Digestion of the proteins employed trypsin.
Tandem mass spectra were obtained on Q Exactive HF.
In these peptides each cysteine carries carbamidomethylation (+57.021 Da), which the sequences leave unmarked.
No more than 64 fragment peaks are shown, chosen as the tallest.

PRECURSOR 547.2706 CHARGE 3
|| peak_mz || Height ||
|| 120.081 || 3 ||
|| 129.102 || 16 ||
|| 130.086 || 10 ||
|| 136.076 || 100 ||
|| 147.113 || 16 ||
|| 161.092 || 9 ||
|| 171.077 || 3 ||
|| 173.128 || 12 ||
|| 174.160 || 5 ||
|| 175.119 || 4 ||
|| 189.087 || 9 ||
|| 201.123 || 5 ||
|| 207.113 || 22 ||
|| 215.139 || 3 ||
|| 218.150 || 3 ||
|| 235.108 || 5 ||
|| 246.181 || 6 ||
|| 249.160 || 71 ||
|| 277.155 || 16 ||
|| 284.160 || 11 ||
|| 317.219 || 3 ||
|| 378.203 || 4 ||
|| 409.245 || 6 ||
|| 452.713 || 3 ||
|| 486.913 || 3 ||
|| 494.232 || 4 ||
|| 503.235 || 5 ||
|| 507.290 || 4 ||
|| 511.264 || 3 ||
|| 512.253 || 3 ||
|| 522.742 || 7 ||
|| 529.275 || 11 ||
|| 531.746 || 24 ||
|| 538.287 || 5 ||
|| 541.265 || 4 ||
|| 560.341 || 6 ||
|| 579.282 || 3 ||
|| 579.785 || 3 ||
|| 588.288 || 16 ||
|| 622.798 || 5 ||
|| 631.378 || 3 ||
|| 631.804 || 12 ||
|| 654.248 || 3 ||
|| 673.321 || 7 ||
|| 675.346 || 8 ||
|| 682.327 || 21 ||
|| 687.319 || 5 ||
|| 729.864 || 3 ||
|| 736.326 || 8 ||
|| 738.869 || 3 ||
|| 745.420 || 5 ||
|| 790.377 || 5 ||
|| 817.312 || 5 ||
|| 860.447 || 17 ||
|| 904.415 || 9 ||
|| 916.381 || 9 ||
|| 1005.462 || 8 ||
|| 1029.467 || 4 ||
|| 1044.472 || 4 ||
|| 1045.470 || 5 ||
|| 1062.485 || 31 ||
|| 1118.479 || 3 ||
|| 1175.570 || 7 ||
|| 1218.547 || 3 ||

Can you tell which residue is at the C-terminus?
Lysine, written K.

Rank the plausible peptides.
1. YLTSLGTNDHEYVK, 99%

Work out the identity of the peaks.
y(1)-18	129.10
y(1)-17	130.09
imm Y	136.08
y(1)	147.11
internal TS-28	161.09
internal TS-18	171.08
internal SL-28	173.13
internal TS	189.09
internal SL	201.12
internal LT	215.14
y(2)	246.18
a(2)	249.16
b(2)	277.16
b(3)	378.20
y(3)	409.25
y(7)^2	452.71
y(8)-18^2	494.23
y(8)^2	503.24
y(9)-18^2	522.74
y(9)^2	531.75
y(4)	538.29
precursor-18^3	541.27
y(10)-18^2	579.28
y(10)-18^2+i	579.79
y(10)^2	588.29
y(11)-18^2	622.80
y(11)^2	631.80
y(12)-18^2	673.32
y(5)	675.35
y(12)^2	682.33
y(13)-18^2	729.86
y(13)^2	738.87
y(6)	790.38
y(7)	904.42
y(8)	1005.46
y(9)-18	1044.47
y(9)-18+i	1045.47
y(9)	1062.49
y(10)	1175.57